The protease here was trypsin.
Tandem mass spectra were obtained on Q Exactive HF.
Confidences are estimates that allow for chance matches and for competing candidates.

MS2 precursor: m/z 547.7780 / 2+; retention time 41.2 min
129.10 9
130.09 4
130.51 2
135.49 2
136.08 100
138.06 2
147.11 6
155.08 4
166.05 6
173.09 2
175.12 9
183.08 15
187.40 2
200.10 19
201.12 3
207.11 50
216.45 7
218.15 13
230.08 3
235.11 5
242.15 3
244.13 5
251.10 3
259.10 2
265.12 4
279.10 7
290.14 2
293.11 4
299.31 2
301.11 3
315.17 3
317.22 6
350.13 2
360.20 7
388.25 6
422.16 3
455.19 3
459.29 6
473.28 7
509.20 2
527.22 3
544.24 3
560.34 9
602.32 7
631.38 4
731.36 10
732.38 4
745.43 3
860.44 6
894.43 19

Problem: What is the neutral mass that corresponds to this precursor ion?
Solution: 1093.541 Da [(m/z − 1.00728) × 2].

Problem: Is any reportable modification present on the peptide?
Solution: None to report.

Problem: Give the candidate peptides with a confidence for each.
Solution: {"AYDNATAAVAK": "near certain"}

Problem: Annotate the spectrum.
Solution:
129.10,y1-H2O
130.09,y1-NH3
136.08,imm(Y)
147.11,y1
155.08,internal-AT-H2O
173.09,internal-AT
201.12,y2-NH3
207.11,a2
218.15,y2
230.08,internal-DN
235.11,b2
242.15,internal-AAV
244.13,internal-ATA
251.10,internal-YD-CO
279.10,internal-YD
301.11,internal-DNA
315.17,internal-ATAA
317.22,y3
350.13,b3
388.25,y4
459.29,y5
560.34,y6
631.38,y7
745.43,y8
860.44,y9

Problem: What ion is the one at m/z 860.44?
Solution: The annotation at m/z 860.44 is y9, which stands for the last 9 residues (DNATAAVAK), charge 1+.

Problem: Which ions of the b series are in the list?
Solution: b2 and b3.

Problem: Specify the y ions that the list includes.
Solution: y1, y2, y3, y4, y5, y6, y7, y8 and y9.